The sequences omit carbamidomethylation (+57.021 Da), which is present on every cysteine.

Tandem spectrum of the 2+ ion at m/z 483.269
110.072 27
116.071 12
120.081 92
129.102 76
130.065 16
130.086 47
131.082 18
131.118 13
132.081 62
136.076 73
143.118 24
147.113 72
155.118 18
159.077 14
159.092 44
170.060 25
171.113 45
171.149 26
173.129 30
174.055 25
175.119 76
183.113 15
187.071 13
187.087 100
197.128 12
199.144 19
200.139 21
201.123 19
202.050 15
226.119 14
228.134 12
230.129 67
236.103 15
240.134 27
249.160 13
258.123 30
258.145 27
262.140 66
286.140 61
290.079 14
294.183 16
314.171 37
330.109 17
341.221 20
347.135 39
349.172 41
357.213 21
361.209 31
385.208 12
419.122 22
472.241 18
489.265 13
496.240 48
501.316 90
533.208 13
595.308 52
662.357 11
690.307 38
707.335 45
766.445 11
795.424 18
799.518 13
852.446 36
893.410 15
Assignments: 147.113 -> y1 +K | 262.140 -> y2 +D | 349.172 -> y3 +S | 496.240 -> y4 +F | 595.308 -> y5 +V | 795.424 -> y7 +SI | 852.446 -> y8 +G | 171.113 -> b2 +LG | 258.145 -> b3 +S | 129.102 -> y1-H2O | 130.086 -> y1-NH3 | 240.134 -> b3-H2O | 143.118 -> a2 | 357.213 -> int. GSIV | 120.081 -> imm. F
Assignment: LGSIVFSDK, probability 0.99
Chemical formula: C44H72N10O14; Bond coverage: 8 of 8; Observed mass: 964.523 Da

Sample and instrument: Organisms in this study: Spodoptera frugiperda and Trichoplusia ni. Experimental condition: strain: Sf21; material: cells; extract: tryptic peptides, high pH reversed-phase prefractionated; method: MaxQuant Andromeda peak list, HCD FTMS. Enzyme: trypsin. These are deconvoluted peaks, so an ion of higher charge, the precursor included, can appear at its 1+ m/z.